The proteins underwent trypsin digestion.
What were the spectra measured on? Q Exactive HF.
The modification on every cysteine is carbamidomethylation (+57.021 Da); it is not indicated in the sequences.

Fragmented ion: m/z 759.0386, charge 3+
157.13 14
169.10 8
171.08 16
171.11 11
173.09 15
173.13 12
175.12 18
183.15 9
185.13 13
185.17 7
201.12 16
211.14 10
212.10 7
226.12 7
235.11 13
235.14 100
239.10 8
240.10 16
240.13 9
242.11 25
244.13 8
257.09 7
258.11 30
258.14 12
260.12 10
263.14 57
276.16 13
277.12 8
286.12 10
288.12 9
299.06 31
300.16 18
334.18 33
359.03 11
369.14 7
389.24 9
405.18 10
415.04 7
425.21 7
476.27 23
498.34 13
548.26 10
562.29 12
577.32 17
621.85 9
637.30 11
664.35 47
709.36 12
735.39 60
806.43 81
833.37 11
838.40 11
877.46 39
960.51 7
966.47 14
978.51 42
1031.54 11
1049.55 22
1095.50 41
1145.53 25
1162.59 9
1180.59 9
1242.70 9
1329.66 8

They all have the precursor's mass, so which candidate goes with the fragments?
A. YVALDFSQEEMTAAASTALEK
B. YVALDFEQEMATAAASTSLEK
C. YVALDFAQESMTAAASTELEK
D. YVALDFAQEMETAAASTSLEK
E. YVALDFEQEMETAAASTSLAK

B, YVALDFEQEMATAAASTSLEK. Number of matched b and y ions: 6 for A, 18 for B, 6 for C, 13 for D and 9 for E.

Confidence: confident
Peak identities: 157.13: int. AL-CO, 171.11: int. VA, 173.09: int. AT, 173.13: int. SL-CO, 185.13: int. AL, 201.12: int. SL, 226.12: int. ATA-H2O, 235.14: a2, 240.10: int. EQ-H2O, 242.11: int. AST-H2O, 244.13: int. ATA, 258.11: int. EQ, 258.14: y2-H2O, 260.12: int. AST, 263.14: b2, 276.16: y2, 277.12: int. FE, 300.16: int. ALD, 334.18: b3, 389.24: y3, 405.18: int. FEQ, 476.27: y4, 562.29: b5, 577.32: y5, 664.35: y6, 709.36: b6, 735.39: y7, 806.43: y8, 838.40: b7, 877.46: y9, 960.51: y10-H2O, 966.47: b8, 978.51: y10, 1031.54: y11-H2O, 1049.55: y11, 1095.50: b9, 1162.59: y12-H2O, 1180.59: y12